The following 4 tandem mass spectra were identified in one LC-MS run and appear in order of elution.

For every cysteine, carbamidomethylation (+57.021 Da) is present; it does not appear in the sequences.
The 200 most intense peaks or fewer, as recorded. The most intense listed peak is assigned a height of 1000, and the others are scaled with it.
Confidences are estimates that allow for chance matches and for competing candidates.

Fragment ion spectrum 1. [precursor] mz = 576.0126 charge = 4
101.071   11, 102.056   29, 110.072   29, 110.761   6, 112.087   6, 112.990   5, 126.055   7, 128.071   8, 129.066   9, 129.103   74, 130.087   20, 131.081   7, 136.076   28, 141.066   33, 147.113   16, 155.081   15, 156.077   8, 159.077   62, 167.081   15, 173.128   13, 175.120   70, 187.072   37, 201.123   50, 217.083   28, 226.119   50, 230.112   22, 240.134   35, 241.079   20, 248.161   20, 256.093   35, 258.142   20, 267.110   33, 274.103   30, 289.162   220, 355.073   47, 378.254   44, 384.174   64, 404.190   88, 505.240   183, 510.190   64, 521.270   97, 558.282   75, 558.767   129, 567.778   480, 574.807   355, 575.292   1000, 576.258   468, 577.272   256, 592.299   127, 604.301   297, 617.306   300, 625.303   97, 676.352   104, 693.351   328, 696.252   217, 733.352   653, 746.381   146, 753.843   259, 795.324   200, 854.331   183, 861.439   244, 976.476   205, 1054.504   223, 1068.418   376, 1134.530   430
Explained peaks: 175.120 is y1 +R, 289.162 is y2 +N, 404.190 is y3 +D, 505.240 is y4 +T, 604.301 is y5 +V, 733.352 is y6 +E, 861.439 is y7 +K, 976.476 is y8 +D, 1134.530 is y10 +GT, 567.778 is y10^2+, 617.306 is y11^2+ +V, 753.843 is y14^2+ +SGE, 187.072 is b2 +GE, 696.252 is b6, 795.324 is b7 +V, 1068.418 is b10 +SGE, 558.767 is y10-18^2+, 159.077 is a2, 173.128 is VT-28 internal, 201.123 is VT internal, 217.083 is TD internal, 256.093 is SGE-18 internal, 267.110 is EH internal, 274.103 is SGE internal, 102.056 is immonium E, 110.072 is immonium H, 112.087 is immonium R-17
Sequence: GENEHEVSGEVGTDKEVTDNR
P(correct): 99%

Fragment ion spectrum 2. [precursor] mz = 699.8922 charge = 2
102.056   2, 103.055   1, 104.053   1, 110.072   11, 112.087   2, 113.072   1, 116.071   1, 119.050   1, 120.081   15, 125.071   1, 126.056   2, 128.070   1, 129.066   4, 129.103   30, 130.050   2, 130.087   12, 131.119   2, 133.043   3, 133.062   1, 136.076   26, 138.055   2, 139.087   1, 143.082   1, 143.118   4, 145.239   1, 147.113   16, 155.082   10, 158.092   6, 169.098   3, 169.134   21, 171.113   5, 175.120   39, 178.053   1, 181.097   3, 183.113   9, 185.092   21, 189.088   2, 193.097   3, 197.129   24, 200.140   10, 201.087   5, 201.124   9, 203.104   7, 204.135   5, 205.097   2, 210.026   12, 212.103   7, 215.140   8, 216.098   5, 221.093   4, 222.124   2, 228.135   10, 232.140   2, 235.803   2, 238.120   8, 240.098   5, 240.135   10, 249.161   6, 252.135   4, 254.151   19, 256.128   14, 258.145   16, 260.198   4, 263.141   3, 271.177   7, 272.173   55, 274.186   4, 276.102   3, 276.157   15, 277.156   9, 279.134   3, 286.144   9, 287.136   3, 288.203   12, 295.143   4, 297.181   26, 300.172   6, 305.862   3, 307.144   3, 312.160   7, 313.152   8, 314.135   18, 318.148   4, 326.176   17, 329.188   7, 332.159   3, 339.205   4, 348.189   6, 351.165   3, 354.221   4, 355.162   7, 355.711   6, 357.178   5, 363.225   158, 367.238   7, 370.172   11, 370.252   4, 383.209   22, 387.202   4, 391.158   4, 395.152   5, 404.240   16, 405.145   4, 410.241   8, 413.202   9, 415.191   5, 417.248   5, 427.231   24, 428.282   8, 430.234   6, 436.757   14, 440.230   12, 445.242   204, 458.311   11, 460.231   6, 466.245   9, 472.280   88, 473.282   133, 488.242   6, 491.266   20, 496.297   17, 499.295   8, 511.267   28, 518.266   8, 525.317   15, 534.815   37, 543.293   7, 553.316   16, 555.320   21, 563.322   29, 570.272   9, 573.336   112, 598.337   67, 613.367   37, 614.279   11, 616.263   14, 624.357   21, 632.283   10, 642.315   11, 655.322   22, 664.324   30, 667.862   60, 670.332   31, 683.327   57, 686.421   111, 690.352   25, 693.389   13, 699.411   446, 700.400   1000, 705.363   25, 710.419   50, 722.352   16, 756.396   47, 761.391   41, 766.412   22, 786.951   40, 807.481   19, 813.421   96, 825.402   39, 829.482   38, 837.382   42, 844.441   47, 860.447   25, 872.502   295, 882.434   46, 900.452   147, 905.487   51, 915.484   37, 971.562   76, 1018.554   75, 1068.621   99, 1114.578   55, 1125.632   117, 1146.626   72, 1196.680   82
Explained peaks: 147.113 is y1 +K, 204.135 is y2 +G, 348.189 is y4 +GS, 445.242 is y5 +P, 573.336 is y6 +K, 686.421 is y7 +L, 872.502 is y8 +W, 436.757 is y8^2+, 971.562 is y9 +V, 1068.621 is y10 +P, 534.815 is y10^2+, 1125.632 is y11 +G, 563.322 is y11^2+, 1196.680 is y12 +A, 203.104 is b2 +TT, 129.103 is y1-18, 130.087 is y1-17, 427.231 is y5-18, 555.320 is y6-18, 185.092 is b2-18, 256.128 is b3-18, 313.152 is b4-18, 254.151 is GPV internal, 383.209 is PVW internal, 440.230 is GPVW internal, 496.297 is PVWL internal, 525.317 is WLKP internal
Sequence: TTAGPVWLKPGSGK
P(correct): 99%

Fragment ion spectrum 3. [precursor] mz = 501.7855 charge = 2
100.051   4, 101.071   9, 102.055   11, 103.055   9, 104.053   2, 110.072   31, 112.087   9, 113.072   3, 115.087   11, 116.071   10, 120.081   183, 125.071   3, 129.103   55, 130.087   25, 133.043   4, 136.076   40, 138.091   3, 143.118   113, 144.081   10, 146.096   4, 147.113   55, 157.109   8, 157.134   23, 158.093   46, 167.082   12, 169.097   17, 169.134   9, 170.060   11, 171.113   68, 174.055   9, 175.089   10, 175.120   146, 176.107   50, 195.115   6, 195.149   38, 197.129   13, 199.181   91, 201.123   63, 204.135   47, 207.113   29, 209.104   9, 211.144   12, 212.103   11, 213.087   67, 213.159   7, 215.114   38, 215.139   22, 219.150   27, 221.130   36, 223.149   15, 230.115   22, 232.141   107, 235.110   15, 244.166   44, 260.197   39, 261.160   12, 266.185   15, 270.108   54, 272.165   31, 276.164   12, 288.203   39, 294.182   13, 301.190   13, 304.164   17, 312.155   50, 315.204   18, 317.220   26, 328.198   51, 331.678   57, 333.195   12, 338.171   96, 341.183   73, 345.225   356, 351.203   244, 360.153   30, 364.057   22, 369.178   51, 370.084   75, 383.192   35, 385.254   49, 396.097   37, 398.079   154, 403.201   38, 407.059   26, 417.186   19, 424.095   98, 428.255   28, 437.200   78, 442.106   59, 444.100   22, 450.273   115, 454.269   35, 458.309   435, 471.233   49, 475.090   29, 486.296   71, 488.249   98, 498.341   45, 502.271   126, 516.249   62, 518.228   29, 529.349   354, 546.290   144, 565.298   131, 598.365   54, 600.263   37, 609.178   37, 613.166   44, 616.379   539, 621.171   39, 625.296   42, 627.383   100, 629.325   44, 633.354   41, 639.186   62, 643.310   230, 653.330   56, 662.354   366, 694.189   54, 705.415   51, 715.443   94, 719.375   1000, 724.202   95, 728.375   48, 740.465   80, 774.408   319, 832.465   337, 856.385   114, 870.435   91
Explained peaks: 147.113 is y1 +K, 204.135 is y2 +G, 351.203 is y3 +F, 450.273 is y4 +V, 565.298 is y5 +D, 662.354 is y6 +P, 331.678 is y6^2+, 719.375 is y7 +G, 832.465 is y8 +L, 171.113 is b2 +GL, 129.103 is y1-18, 130.087 is y1-17, 333.195 is y3-18, 266.185 is b3-18, 143.118 is a2, 270.108 is GPD internal, 304.164 is VFG internal, 312.155 is PDV internal, 369.178 is GPDV internal, 383.192 is LGPD internal, 516.249 is PDVFG internal, 120.081 is immonium F
Sequence: GLLGPDVFGK
P(correct): 99%

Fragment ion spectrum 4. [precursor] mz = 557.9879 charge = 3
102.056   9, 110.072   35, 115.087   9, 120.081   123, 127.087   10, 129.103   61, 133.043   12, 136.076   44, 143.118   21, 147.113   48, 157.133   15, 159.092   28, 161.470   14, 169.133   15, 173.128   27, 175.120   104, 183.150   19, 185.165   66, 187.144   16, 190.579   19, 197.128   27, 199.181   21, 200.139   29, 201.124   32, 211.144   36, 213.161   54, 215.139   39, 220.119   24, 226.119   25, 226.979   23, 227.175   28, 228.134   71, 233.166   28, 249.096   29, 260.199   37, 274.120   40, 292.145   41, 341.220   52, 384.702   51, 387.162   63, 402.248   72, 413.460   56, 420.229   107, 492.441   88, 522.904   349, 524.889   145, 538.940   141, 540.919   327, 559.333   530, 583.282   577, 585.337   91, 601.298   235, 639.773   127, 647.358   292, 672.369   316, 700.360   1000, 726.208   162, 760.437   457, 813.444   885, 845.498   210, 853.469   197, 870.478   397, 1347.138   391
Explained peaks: 147.113 is y1 +K, 260.199 is y2 +L, 420.229 is y3 +C, 647.358 is y5 +NL, 760.437 is y6 +L, 387.162 is b3 +RDD, 601.298 is b5 +LT, 700.360 is b6 +V, 813.444 is b7 +L, 129.103 is y1-18, 583.282 is b5-18, 292.145 is b5-18^2+, 672.369 is a6, 173.128 is TV-28 internal, 185.165 is VL-28 internal, 187.144 is LT-28 internal, 197.128 is LT-18 internal, 200.139 is LN-28 internal, 201.124 is TV internal, 213.161 is VL internal, 215.139 is LT internal, 228.134 is LN internal, 274.120 is LC internal, 341.220 is LNL internal, 133.043 is immonium C(cam)
Sequence: RDDLTVLVLNLCLK
P(correct): 99%

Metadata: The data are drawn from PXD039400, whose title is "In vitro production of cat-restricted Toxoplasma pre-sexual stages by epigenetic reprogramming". Species listed for the study: Homo sapiens and Toxoplasma gondii RH. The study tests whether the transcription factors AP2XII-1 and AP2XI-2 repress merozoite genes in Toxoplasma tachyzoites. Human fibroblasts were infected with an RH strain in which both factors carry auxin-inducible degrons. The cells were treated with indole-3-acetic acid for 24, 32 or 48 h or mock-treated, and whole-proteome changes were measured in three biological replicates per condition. Sample conditions: strain: RH AP2XII-1 mAID / AP2XI-2 mAID; material: infected human foreskin fibroblast cells; genotype: AP2XII-1 and AP2XI-2 conditional double knockdown (auxin-inducible degron); treatment: indole-3-acetic acid (AP2 depletion); time: 48 h; medium: DMEM with 10% fetal bovine serum. The proteins were cleaved with trypsin. Instrument of acquisition: Q Exactive HF.